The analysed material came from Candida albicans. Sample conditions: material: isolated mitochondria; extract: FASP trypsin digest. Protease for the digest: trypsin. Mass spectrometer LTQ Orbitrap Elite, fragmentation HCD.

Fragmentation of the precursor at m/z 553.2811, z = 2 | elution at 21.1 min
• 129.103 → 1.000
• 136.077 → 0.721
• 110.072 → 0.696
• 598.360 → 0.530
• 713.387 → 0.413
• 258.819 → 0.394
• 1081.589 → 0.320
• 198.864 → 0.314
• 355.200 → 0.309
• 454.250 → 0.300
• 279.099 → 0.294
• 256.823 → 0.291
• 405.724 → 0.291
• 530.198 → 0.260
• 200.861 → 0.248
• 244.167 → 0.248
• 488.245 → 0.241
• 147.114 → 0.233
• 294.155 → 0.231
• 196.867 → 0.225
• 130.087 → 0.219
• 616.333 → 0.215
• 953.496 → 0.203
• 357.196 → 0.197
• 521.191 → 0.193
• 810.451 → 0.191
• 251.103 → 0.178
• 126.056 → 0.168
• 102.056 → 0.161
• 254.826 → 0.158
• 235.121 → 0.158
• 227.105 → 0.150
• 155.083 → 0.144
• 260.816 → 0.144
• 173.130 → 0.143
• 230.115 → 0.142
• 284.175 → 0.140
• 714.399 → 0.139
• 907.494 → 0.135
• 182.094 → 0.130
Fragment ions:
y1 +K: 147.11
y2 +P: 244.17
y5 +PEK: 598.36
b2 +YD: 279.10
y1-H2O: 129.10
y1-NH3: 130.09
y6-NH3++: 355.20
y7-NH3: 810.45
y7-NH3++: 405.72
a2: 251.10
immonium E: 102.06
immonium Y: 136.08
First choice: YDTQPEKPK
Chance of being right: 98%
Formula: C49H76N12O17; Calculated monoisotopic mass: 1104.5451 Da; Precursor error: +2.3 ppm; Share of listed intensity explained: 40%; Bonds covered: 4 of 8; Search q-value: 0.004; Protein match: Uncharacterized protein (CAALFM_C703030WA, G1UAZ9); Residues: 36-44; Neutral mass: 1104.548 Da; Order taken from the database: Y1-D2, T3-Q4, P5-K7